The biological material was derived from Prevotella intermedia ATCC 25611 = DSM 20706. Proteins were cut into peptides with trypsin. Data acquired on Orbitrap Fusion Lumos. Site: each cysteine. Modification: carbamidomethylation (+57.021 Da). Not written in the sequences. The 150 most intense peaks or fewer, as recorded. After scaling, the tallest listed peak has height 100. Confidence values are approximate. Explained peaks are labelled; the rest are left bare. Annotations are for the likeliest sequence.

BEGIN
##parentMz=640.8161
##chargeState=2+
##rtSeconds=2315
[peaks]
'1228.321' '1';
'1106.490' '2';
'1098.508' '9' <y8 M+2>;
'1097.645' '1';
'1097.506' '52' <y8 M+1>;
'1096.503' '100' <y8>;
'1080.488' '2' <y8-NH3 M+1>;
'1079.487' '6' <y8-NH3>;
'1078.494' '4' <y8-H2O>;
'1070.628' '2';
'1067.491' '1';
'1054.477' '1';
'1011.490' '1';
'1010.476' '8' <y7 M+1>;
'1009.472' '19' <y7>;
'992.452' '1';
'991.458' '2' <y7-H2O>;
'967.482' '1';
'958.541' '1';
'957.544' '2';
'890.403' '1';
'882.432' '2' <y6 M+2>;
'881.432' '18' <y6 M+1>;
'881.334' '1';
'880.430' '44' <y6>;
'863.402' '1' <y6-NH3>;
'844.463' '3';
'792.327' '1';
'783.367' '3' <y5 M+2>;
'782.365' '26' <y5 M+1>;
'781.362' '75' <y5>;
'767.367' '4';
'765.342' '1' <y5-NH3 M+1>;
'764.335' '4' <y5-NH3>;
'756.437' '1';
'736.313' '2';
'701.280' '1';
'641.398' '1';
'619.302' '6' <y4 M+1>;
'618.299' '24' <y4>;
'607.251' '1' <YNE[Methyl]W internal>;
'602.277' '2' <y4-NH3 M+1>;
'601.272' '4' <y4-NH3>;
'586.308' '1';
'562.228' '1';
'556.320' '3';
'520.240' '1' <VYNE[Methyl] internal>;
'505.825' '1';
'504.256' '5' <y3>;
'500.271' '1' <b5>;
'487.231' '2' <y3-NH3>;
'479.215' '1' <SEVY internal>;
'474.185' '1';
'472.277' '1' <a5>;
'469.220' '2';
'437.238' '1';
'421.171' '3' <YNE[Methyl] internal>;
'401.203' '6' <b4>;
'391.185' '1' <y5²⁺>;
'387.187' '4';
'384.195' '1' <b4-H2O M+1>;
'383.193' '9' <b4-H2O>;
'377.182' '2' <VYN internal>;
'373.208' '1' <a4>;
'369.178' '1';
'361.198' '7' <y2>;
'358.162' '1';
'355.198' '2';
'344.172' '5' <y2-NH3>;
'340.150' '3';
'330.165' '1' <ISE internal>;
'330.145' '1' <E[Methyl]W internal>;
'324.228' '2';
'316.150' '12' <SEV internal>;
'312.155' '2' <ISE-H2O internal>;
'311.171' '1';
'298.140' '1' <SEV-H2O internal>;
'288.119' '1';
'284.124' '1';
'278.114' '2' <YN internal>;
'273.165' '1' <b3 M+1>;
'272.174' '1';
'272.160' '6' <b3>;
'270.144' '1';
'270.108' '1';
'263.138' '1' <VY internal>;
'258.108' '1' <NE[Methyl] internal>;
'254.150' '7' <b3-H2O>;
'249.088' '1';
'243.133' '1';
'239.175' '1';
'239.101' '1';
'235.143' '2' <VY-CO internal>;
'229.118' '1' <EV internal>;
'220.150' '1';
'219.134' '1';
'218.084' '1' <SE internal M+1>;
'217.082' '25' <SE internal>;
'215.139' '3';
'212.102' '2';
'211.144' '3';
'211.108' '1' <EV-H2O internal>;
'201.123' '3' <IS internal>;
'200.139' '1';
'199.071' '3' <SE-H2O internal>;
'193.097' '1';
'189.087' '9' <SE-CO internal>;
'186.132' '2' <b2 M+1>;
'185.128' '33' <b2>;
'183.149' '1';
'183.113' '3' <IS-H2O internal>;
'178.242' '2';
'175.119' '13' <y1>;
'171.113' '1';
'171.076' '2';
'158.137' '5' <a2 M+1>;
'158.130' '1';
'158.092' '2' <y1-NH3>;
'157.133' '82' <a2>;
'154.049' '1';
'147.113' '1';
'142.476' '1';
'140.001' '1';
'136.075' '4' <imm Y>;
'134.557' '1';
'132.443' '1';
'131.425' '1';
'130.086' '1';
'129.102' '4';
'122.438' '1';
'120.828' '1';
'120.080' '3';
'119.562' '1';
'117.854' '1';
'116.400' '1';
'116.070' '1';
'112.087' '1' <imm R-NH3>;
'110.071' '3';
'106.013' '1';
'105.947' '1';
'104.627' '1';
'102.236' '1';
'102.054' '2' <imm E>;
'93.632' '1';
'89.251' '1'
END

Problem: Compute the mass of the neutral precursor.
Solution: Neutral mass: 1279.618 Da; formula: (m/z − 1.00728) × 2.

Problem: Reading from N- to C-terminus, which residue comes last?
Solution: R = arginine.

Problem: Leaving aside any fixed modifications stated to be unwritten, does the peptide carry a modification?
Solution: Yes, modified as follows: methylation on E8.

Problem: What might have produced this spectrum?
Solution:
- AISEVYNE[Methyl]WR (0.90)

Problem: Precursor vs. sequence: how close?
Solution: Against the calculated m/z of 640.8171, the error is -1.6 ppm.

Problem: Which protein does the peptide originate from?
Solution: TlpA family protein disulfide reductase (CTM46_02785, A0A1P8JI97), residues 66 to 75; the same sequence is also encoded elsewhere (other genes: 2).

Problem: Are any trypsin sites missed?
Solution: Missed cleavages: none.

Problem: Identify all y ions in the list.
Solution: y1, y2, y3, y4, y5, y6, y7 and y8.